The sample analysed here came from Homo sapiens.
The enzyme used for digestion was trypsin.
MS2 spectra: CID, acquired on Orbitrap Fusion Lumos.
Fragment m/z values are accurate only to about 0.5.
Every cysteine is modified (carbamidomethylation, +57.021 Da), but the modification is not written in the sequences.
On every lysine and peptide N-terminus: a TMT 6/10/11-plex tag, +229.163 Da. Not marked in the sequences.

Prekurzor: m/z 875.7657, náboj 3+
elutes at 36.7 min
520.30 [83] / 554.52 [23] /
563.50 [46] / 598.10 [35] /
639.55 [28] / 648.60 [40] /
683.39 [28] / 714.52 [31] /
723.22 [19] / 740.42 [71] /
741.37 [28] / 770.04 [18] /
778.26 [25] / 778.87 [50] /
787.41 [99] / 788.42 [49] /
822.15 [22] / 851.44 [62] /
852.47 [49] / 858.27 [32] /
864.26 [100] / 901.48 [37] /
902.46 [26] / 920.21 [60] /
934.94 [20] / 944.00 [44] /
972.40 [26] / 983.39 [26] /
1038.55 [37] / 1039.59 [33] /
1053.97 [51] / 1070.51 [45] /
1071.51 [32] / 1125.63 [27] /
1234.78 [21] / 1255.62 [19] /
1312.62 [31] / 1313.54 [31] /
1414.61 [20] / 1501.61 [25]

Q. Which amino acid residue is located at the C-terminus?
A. Lysine (K)

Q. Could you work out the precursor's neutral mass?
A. 2624.275 Da; that is (m/z − 1.00728) times 3.

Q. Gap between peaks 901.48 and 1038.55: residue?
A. Peak-to-peak difference 137.07; matches histidine (H), residue mass 137.06.

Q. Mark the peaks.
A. 520.30 = y3 +GSK | 683.39 = y4 +Y | 740.42 = y5 +G | 983.39 = y7 +DQ | 1070.51 = y8 +S | 1255.62 = y10 +GQ | 1312.62 = y11 +G | 920.21 = y16++ | 787.41 = b5 | 901.48 = b6 +N | 1038.55 = b7 +H | 563.50 = b8++ +S | 714.52 = b12++ | 778.87 = b13++ +Q | 822.15 = b14++ +S | 972.40 = b17++ +DQG | 1053.97 = b18++ +Y | 851.44 = y6-NH3 | 1125.63 = b8 or b20++ | 741.37 = y5 iso1 | 788.42 = b5 iso1 | 902.46 = b6 iso1 | 1071.51 = y8 iso1 | 1313.54 = y11 iso1

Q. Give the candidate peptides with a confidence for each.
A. LESIDNHSSTGGQSDQGYGSK
Match confidence: 0.99
Also possible: nothing close

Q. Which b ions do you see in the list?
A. b5, b6, b7, b8, b12, b13, b14, b17 and b18.

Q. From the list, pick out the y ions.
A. y3, y4, y5, y7, y8, y10, y11 and y16.